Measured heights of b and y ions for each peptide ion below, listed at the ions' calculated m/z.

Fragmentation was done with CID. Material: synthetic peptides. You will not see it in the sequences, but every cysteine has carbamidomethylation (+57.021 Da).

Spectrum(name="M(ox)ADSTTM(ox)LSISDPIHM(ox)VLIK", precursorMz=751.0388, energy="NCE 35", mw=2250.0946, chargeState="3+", data=[(219.080, 35, "b2+"), (260.197, 24, "y2+"), (334.107, 94, "b3+"), (373.281, 35, "y3+"), (378.725, 24, "y6++"), (421.139, 35, "b4+"), (472.349, 24, "y4+"), (483.794, 94, "y8++"), (522.186, 24, "b5+"), (541.307, 47, "y9++"), (584.823, 71, "y10++"), (619.385, 35, "y5+"), (623.234, 47, "b6+"), (641.365, 94, "y11++"), (684.881, 165, "y12++"), (741.423, 212, "y13++"), (756.444, 24, "y6+"), (770.270, 24, "b7+"), (814.941, 71, "y14++"), (816.866, 35, "b15++"), (865.465, 259, "y15++"), (883.354, 47, "b8+"), (890.384, 24, "b16++"), (915.989, 259, "y16++"), (939.918, 71, "b17++"), (959.505, 646, "y17++"), (966.581, 82, "y8+"), (970.386, 12, "b9+"), (996.460, 35, "b18++"), (1017.018, 999, "y18++"), (1053.002, 165, "b19++"), (1081.607, 12, "y9+"), (1168.639, 35, "y10+"), (1170.502, 24, "b11+"), (1281.724, 12, "y11+"), (1285.529, 24, "b12+")])

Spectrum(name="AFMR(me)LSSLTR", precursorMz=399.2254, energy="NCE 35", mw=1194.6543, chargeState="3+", data=[(219.113, 190, "b2+"), (238.645, 20, "y4++"), (260.639, 20, "b4++"), (276.167, 40, "y2+"), (282.161, 10, "y5++"), (317.181, 60, "b5++"), (360.697, 180, "b6++"), (389.251, 70, "y3+"), (423.761, 80, "y7++"), (476.283, 160, "y4+"), (489.282, 999, "y8++"), (520.270, 10, "b4+"), (562.816, 70, "y9++"), (563.315, 130, "y5+"), (676.399, 10, "y6+"), (720.386, 10, "b6+")])

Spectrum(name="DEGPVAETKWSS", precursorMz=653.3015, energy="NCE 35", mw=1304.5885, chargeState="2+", data=[(193.082, 50, "y2+"), (245.077, 70, "b2+"), (302.098, 50, "b3+"), (369.177, 10, "y6++"), (379.161, 100, "y3+"), (399.151, 30, "b4+"), (454.230, 40, "y8++"), (464.225, 20, "b9++"), (498.219, 230, "b5+"), (502.756, 290, "y9++"), (507.256, 220, "y4+"), (531.267, 500, "y10++"), (557.264, 200, "b10++"), (569.257, 300, "b6+"), (595.788, 130, "y11++"), (600.780, 999, "b11++"), (608.304, 340, "y5+"), (698.299, 220, "b7+"), (737.346, 430, "y6+"), (799.347, 200, "b8+"), (808.384, 559, "y7+"), (907.452, 50, "y8+"), (927.442, 340, "b9+"), (1004.505, 110, "y9+"), (1061.526, 170, "y10+"), (1113.521, 569, "b10+"), (1200.553, 50, "b11+")])

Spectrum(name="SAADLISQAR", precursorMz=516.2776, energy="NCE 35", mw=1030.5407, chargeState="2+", data=[(159.076, 40, "b2+"), (175.119, 50, "y1+"), (230.114, 50, "b3+"), (246.156, 190, "y2+"), (344.211, 10, "y6++"), (345.140, 100, "b4+"), (374.215, 240, "y3+"), (401.725, 30, "y7++"), (437.243, 120, "y8++"), (458.225, 440, "b5+"), (461.247, 999, "y4+"), (472.762, 50, "y9++"), (571.309, 559, "b6+"), (574.331, 699, "y5+"), (658.341, 150, "b7+"), (687.415, 180, "y6+"), (786.399, 180, "b8+"), (802.442, 180, "y7+"), (857.436, 90, "b9+"), (873.479, 180, "y8+")])

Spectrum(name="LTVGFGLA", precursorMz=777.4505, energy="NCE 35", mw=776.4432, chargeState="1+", data=[(407.229, 118, "y4+"), (464.250, 264, "y5+"), (518.297, 264, "b5+"), (563.319, 617, "y6+"), (575.319, 235, "b6+"), (664.366, 29, "y7+"), (688.403, 999, "b7+")])

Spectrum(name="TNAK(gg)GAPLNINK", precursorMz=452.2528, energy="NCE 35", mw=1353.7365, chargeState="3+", data=[(216.098, 90, "b2+"), (261.156, 30, "y2+"), (265.140, 40, "b4++"), (287.135, 50, "b3+"), (329.169, 390, "b6++"), (349.713, 999, "y6++"), (374.240, 30, "y3+"), (377.696, 40, "b7++"), (385.232, 30, "y7++"), (413.743, 20, "y8++"), (434.238, 130, "b8++"), (488.283, 130, "y4+"), (529.273, 40, "b4+"), (534.812, 100, "y9++"), (547.801, 20, "b10++"), (570.330, 360, "y10++"), (586.294, 20, "b5+"), (601.367, 70, "y5+"), (604.823, 30, "b11++"), (627.352, 20, "y11++"), (657.331, 300, "b6+"), (698.420, 480, "y6+"), (826.478, 20, "y8+")])

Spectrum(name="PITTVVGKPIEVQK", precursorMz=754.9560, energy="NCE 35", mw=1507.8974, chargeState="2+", data=[(275.171, 40, "y2+"), (312.192, 110, "b3+"), (374.240, 90, "y3+"), (398.750, 20, "b8++"), (413.239, 80, "b4+"), (499.306, 20, "y9++"), (503.282, 70, "y4+"), (503.818, 20, "b10++"), (512.308, 190, "b5+"), (548.840, 20, "y10++"), (568.340, 110, "b11++"), (599.364, 70, "y11++"), (611.376, 230, "b6+"), (616.366, 40, "y5+"), (617.874, 30, "b12++"), (649.888, 589, "y12++"), (668.398, 40, "b7+"), (681.903, 50, "b13++"), (706.430, 60, "y13++"), (713.419, 629, "y6+"), (796.493, 120, "b8+"), (841.514, 160, "y7+"), (893.545, 10, "b9+"), (898.536, 909, "y8+"), (997.604, 999, "y9+"), (1006.630, 70, "b10+"), (1096.672, 160, "y10+"), (1135.672, 170, "b11+"), (1197.720, 120, "y11+"), (1234.741, 180, "b12+"), (1298.768, 100, "y12+"), (1362.799, 90, "b13+")])

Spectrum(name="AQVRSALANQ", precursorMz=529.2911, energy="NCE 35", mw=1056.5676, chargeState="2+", data=[(200.103, 70, "b2+"), (261.119, 310, "y2+"), (299.171, 50, "b3+"), (332.156, 310, "y3+"), (399.235, 70, "b8++"), (429.743, 30, "y8++"), (445.241, 160, "y4+"), (455.272, 180, "b4+"), (456.257, 340, "b9++"), (493.773, 60, "y9++"), (516.278, 40, "y5+"), (542.305, 50, "b5+"), (603.310, 90, "y6+"), (613.342, 270, "b6+"), (726.426, 829, "b7+"), (759.411, 120, "y7+"), (797.463, 999, "b8+"), (858.479, 160, "y8+"), (911.506, 629, "b9+")])

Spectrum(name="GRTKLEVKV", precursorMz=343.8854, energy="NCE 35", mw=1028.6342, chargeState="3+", data=[(118.086, 115, "y1+"), (214.130, 77, "b2+"), (246.181, 230, "y2+"), (278.682, 577, "b5++"), (294.192, 384, "y5++"), (315.178, 38, "b3+"), (392.737, 192, "b7++"), (408.763, 38, "y7++"), (443.272, 423, "b4+"), (456.785, 999, "b8++"), (474.292, 230, "y4+"), (587.376, 77, "y5+"), (685.399, 115, "b6+"), (784.468, 38, "b7+")])

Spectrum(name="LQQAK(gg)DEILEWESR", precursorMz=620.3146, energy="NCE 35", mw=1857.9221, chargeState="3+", data=[(242.150, 160, "b2+"), (262.151, 120, "y2+"), (289.140, 10, "y4++"), (342.195, 10, "b5++"), (353.661, 90, "y5++"), (370.208, 70, "b3+"), (391.194, 190, "y3+"), (399.709, 50, "b6++"), (410.203, 100, "y6++"), (441.246, 100, "b4+"), (464.230, 40, "b7++"), (466.745, 50, "y7++"), (520.772, 290, "b8++"), (577.273, 999, "y4+"), (588.780, 40, "y9++"), (641.836, 160, "b10++"), (683.383, 70, "b5+"), (706.315, 529, "y5+"), (709.849, 110, "y10++"), (734.875, 90, "b11++"), (745.368, 220, "y11++"), (798.410, 30, "b6+"), (799.396, 100, "b12++"), (809.397, 330, "y12++"), (819.400, 430, "y6+"), (873.426, 30, "y13++"), (927.453, 70, "b7+"), (932.484, 50, "y7+"), (1040.537, 110, "b8+"), (1061.526, 10, "y8+"), (1153.621, 50, "b9+"), (1282.664, 10, "b10+")])

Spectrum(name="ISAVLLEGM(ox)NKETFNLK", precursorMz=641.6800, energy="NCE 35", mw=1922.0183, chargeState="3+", data=[(201.123, 30, "b2+"), (272.160, 30, "b3+"), (371.229, 120, "b4+"), (376.203, 10, "y6++"), (440.250, 30, "y7++"), (484.313, 120, "b5+"), (497.272, 30, "y8++"), (521.308, 30, "y4+"), (570.790, 70, "y9++"), (586.821, 80, "b11++"), (597.397, 140, "b6+"), (599.300, 320, "y10++"), (622.356, 190, "y5+"), (651.342, 30, "b12++"), (663.822, 280, "y11++"), (701.866, 20, "b13++"), (720.364, 589, "y12++"), (726.440, 100, "b7+"), (751.398, 120, "y6+"), (775.400, 10, "b14++"), (776.906, 809, "y13++"), (783.461, 40, "b8+"), (826.440, 340, "y14++"), (832.422, 30, "b15++"), (861.958, 999, "y15++"), (879.493, 20, "y7+"), (888.964, 40, "b16++"), (905.474, 529, "y16++"), (1044.539, 10, "b10+")])

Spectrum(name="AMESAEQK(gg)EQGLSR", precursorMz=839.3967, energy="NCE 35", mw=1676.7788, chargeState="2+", data=[(262.151, 250, "y2+"), (332.127, 40, "b3+"), (375.235, 110, "y3+"), (419.159, 30, "b4+"), (432.257, 729, "y4+"), (466.251, 10, "y7++"), (490.197, 110, "b5+"), (530.281, 60, "y8++"), (560.315, 719, "y5+"), (594.802, 30, "y9++"), (619.239, 150, "b6+"), (630.321, 150, "y10++"), (673.837, 639, "y11++"), (689.358, 999, "y6+"), (738.358, 470, "y12++"), (747.298, 200, "b7+"), (803.878, 100, "y13++"), (931.496, 839, "y7+"), (989.436, 380, "b8+"), (1059.554, 659, "y8+"), (1118.478, 270, "b9+"), (1188.597, 639, "y9+"), (1246.537, 400, "b10+"), (1259.634, 220, "y10+"), (1303.558, 60, "b11+"), (1346.666, 140, "y11+"), (1416.642, 340, "b12+"), (1475.708, 40, "y12+"), (1503.674, 170, "b13+")])

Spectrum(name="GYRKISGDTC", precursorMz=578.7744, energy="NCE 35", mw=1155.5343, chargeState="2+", data=[(179.048, 140, "y1+"), (221.092, 20, "b2+"), (280.096, 480, "y2+"), (353.206, 40, "b6++"), (377.193, 160, "b3+"), (381.716, 40, "b7++"), (390.681, 30, "y7++"), (395.123, 50, "y3+"), (439.230, 340, "b8++"), (452.145, 50, "y4+"), (468.732, 70, "y8++"), (489.754, 410, "b9++"), (505.288, 410, "b4+"), (539.177, 290, "y5+"), (550.264, 50, "y9++"), (618.372, 519, "b5+"), (652.261, 70, "y6+"), (705.404, 180, "b6+"), (762.426, 140, "b7+"), (780.356, 120, "y7+"), (877.453, 999, "b8+"), (936.457, 40, "y8+"), (978.500, 200, "b9+")])

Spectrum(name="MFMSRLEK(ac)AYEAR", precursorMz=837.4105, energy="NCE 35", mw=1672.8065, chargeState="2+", data=[(246.156, 280, "y2+"), (279.116, 50, "b2+"), (375.199, 60, "y3+"), (390.206, 10, "y6++"), (410.157, 40, "b3+"), (448.212, 20, "b7++"), (454.727, 40, "y7++"), (497.189, 30, "b4+"), (511.269, 20, "y8++"), (533.265, 80, "b8++"), (538.262, 150, "y4+"), (568.783, 40, "b9++"), (589.320, 40, "y9++"), (609.299, 230, "y5+"), (632.836, 60, "y10++"), (650.315, 30, "b10++"), (653.290, 170, "b5+"), (698.356, 60, "y11++"), (714.836, 30, "b11++"), (750.355, 30, "b12++"), (766.374, 80, "b6+"), (771.890, 80, "y12++"), (779.405, 709, "y6+"), (895.416, 500, "b7+"), (908.447, 210, "y7+"), (1021.531, 440, "y8+"), (1065.522, 170, "b8+"), (1136.559, 250, "b9+"), (1264.664, 20, "y10+"), (1299.622, 190, "b10+"), (1428.665, 999, "b11+"), (1499.702, 160, "b12+")])